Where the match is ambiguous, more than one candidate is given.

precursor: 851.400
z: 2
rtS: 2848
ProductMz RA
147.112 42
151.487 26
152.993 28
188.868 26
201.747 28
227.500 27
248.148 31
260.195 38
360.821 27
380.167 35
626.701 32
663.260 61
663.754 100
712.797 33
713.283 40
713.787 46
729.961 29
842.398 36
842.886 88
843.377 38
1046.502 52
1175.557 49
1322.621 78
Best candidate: QNHFEYEEHEVLK
Match probability: 90%
Runners-up: nothing close
Modified residues: none
Elemental formula: C76H108N20O25
Calculated mass: 1700.7794 Da
Matched intensity: 67%
Bonds covered: 5 of 12
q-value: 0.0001
Protein match: ABC efflux transporter ATP-binding protein (BATR1942_04980, A0ABN3Z7D6)
Location: 71-83
Organism: Bacillus atrophaeus
Order taken from the database: Q1-H3, Y6-V11
Assignments:
147.112,y1
260.195,y2
1046.502,y8
1175.557,y9
1322.621,y10
380.167,b3
663.260,b10-H2O++
663.754,b10-NH3++
712.797,b11-H2O++
713.283,b11-NH3++
842.886,p-NH3++
713.787,b11-NH3++ isotope

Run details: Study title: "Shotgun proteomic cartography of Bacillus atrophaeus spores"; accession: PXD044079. The analysed material came from Bacillus atrophaeus ATCC 9372. Sample conditions: strain: ATCC 9372; material: spores; extract: SDS-PAGE single band, trypsin digest. Protein digestion was performed with trypsin. The measurements were made on Q Exactive HF.